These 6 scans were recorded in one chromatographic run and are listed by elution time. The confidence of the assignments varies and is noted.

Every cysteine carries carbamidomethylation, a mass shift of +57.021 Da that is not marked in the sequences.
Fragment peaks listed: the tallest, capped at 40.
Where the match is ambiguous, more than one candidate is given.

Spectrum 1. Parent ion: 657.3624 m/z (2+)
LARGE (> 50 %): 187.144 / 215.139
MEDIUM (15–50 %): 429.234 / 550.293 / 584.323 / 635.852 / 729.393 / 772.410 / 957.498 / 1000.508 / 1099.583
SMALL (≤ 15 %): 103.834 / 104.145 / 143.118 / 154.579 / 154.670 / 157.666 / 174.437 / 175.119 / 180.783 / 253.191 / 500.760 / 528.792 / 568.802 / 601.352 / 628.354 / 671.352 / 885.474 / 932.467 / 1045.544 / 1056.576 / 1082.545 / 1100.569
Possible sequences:
1. TIVDITSHK(+43.01)TR, fairly high, 85%
Calculated monoisotopic mass: 1312.7099 Da | Explained intensity: 70% | Backbone bonds with an ion: 7 of 10 | Species: Periplaneta americana | Measured neutral mass: 1312.710 Da | Residues the ladder does not order: T1-I2, H8-T10
Fragment matches: 175.12 y1; 584.32 y4; 671.35 y5; 772.41 y6; 885.47 y7; 1000.51 y8; 500.76 y8^2; 1099.58 y9; 550.29 y9^2; 215.14 b2; 429.23 b4; 1082.55 y9-17; 187.14 a2

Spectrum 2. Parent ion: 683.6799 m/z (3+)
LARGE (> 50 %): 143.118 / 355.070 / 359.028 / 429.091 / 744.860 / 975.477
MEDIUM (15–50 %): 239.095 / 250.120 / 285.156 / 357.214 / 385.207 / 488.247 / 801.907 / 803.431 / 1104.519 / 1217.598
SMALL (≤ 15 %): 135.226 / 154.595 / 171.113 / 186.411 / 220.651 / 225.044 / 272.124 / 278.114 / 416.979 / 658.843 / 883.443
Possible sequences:
1. GINYLGDVIEGN(+0.98)GETVNKR, fairly high, 90%
Calculated monoisotopic mass: 2048.0174 Da | Explained intensity: 49% | Backbone bonds with an ion: 8 of 18 | Species: Periplaneta americana | Measured neutral mass: 2048.018 Da | Residues the ladder does not order: G1-I2, Y4-L5, G6-D7, G11-N12, G13-R19
Fragment matches: 803.43 y7; 975.48 y9; 488.25 y9^2; 1104.52 y10; 1217.60 y11; 658.84 y12^2; 744.86 y14^2; 171.11 b2; 285.16 b3; 143.12 a2; 272.12 int(GDV); 278.11 int(NY); 385.21 int(LGDV)

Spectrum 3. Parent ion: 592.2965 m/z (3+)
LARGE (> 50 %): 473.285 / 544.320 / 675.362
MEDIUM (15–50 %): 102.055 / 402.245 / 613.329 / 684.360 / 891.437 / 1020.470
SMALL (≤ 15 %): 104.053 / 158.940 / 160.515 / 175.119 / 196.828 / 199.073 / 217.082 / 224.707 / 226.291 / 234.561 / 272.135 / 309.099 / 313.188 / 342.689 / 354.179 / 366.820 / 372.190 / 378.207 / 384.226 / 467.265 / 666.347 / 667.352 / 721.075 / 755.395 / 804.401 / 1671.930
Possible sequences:
1. EK(+43.01)ALQAAESEMAALNR, low, 60%
2. (+43.01)-EKALQAAESEMAALNR, very low, 25%
Measured neutral mass: 1773.868 Da
Fragment matches for the first candidate: 175.12 y1; 402.25 y3; 473.29 y4; 544.32 y5; 675.36 y6; 804.40 y7; 891.44 y8; 1020.47 y9; 372.19 b3; 613.33 b5; 684.36 b6; 342.69 b6^2; 755.40 b7; 378.21 b7^2; 272.14 y2-17; 354.18 b3-18; 467.27 b4-18; 666.35 b6-18; 667.35 b6-17; 102.06 a1; 199.07 int(ES-18); 217.08 int(ES); 313.19 int(ALQ); 384.23 int(ALQA); 104.05 M immonium

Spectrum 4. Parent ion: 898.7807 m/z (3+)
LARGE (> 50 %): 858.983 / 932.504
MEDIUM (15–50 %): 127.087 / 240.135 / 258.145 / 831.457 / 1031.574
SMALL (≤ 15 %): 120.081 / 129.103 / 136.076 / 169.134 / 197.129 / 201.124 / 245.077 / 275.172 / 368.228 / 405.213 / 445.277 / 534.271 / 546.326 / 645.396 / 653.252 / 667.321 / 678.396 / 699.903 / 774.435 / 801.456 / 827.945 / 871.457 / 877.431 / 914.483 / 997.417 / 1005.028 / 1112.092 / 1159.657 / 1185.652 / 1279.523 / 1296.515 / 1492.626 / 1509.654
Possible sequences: unknown
Measured neutral mass: 2693.320 Da

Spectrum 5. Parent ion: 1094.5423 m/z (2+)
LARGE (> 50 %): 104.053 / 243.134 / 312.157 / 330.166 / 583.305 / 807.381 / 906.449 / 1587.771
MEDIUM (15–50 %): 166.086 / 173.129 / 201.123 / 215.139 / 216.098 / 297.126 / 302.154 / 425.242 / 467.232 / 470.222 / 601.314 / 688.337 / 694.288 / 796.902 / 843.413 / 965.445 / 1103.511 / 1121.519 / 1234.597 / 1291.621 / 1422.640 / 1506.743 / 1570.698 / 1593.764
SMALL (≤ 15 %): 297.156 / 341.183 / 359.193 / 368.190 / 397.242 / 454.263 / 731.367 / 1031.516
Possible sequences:
1. LESLGTPGTWDHIVSQIGMF, fairly high, 90%
Calculated monoisotopic mass: 2187.0670 Da | Explained intensity: 63% | Backbone bonds with an ion: 9 of 19 | Species: Periplaneta americana | Measured neutral mass: 2187.070 Da | Residues the ladder does not order: L1-E2, L4-T6, P7-D11, H12-V14, I17-G18
Fragment matches: 166.09 y1; 297.13 y2; 467.23 y4; 1031.52 y9; 1587.77 y14; 243.13 b2; 330.17 b3; 601.31 b6; 1506.74 b14; 1593.76 b15; 312.16 b3-18; 425.24 b4-18; 583.31 b6-18; 215.14 a2; 173.13 int(SL-28); 201.12 int(SL); 216.10 int(SQ); 302.15 int(IGM); 359.19 int(SLGT); 694.29 int(PGTWDH); 104.05 M immonium

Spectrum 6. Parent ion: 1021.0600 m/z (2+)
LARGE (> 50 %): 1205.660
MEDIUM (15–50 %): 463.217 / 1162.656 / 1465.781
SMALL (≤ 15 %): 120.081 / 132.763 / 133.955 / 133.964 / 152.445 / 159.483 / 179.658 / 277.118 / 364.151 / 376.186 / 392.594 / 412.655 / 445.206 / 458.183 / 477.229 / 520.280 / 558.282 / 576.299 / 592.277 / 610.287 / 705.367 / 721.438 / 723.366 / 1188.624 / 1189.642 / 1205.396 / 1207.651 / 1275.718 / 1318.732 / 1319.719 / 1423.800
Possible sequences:
1. ISFEVFLPIYQAISK(+43.01)SR, low, 40%
Measured neutral mass: 2040.105 Da
Fragment matches: 520.28 y4; 1205.66 y10; 1318.73 y11; 1465.78 y12; 477.23 b4; 576.30 b5; 723.37 b6; 1188.62 y10-17; 558.28 b5-18; 705.37 b6-18; 277.12 int(FE); 376.19 int(FEV); 463.22 int(SFEV); 120.08 F immonium

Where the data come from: Sampled organism(s): Periplaneta americana. Sample details: material: brain tissue; treatment: commercial pesticide (Laxman Rekha). Proteins were subjected to digestion with trypsin. Run on Q Exactive, fragmented with HCD.